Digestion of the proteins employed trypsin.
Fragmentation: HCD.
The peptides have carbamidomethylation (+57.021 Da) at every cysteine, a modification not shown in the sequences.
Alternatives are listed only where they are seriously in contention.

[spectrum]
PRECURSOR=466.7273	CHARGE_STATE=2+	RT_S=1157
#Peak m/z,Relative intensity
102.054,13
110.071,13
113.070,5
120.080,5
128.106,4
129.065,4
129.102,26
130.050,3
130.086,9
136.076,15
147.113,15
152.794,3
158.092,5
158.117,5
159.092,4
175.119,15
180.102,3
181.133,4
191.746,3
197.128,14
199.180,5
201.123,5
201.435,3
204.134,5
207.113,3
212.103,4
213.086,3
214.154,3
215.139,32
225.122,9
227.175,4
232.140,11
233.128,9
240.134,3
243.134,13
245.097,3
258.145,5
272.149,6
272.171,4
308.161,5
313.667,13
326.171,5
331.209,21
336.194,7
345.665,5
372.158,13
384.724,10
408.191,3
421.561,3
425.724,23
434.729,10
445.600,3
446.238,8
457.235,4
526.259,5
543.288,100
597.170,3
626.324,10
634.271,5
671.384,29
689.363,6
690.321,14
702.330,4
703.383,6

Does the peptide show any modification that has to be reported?
Yes, it carries oxidation on M3.

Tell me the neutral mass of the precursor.
931.440 Da, which is the difference m/z − 1.00728 multiplied by 2.

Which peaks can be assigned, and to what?
102.054 a(1), 158.092 y(1)-NH3, 175.119 y(1), 213.086 int. PD, 215.139 a(2), 225.122 b(2)-H2O, 232.140 y(2), 243.134 b(2), 245.097 int. M[+15.9949]P, 272.149 y(5) 2+, 313.667 y(6)-CH4SO 2+, 326.171 b(3)-CH4SO, 331.209 y(3), 345.665 y(6) 2+, 372.158 b(3)-H2O, 434.729 precursor-CH4SO 2+, 446.238 y(4), 526.259 y(5)-NH3, 543.288 y(5), 626.324 y(6)-CH4SO, 690.321 y(6)

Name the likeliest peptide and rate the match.
ELM[+15.9949]PDVGR (confidence 99%)